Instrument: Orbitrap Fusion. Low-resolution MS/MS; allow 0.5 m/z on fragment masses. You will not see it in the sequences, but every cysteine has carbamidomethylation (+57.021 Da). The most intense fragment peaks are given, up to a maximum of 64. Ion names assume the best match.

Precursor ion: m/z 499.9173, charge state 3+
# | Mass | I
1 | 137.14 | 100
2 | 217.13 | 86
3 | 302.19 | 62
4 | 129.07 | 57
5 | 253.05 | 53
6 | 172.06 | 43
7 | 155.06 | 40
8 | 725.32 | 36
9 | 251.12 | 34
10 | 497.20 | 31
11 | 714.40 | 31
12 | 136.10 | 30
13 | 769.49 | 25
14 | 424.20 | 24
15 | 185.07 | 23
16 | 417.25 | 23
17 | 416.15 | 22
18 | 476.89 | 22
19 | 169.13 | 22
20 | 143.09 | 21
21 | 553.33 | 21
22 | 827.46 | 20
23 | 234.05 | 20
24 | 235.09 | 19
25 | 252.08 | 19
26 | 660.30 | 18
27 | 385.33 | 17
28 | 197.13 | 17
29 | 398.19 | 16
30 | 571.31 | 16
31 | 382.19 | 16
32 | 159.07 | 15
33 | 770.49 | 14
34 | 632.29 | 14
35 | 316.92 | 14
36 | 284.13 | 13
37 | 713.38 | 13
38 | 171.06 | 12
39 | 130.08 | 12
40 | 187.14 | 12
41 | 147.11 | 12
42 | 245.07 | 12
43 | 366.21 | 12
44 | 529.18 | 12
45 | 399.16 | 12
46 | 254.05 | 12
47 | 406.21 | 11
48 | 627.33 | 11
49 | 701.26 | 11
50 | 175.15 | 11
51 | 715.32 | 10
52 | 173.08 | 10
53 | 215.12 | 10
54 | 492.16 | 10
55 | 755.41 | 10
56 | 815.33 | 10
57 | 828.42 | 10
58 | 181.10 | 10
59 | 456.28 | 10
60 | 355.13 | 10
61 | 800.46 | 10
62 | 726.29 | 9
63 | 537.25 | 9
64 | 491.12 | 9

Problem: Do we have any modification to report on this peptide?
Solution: Yes, record a heavy SILAC label on K9 and a heavy SILAC label on K12.

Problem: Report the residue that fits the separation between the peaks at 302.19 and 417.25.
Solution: The step is 115.06; aspartate (D) has residue mass 115.03 and matches it.

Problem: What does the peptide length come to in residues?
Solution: Residues: 12.

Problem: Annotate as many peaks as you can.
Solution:
ion	m/z
y1	155.06
y2	302.19
y3	417.25
y4	553.33
y6	725.32
y10^2	627.33
b2	245.07
b3	382.19
b4	497.20
b5	660.30
b7^2	416.15
y1-H2O	137.14
y2-H2O	284.13
a2	217.13
a5	632.29
immonium Y	136.10
y6 13C	726.29

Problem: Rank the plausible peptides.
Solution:
#1 MLHDYIGDK(+8.01)DFK(+8.01) - 99%

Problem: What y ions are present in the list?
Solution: y1, y2, y3, y4, y6 and y10.

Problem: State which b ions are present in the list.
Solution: b2, b3, b4, b5 and b7.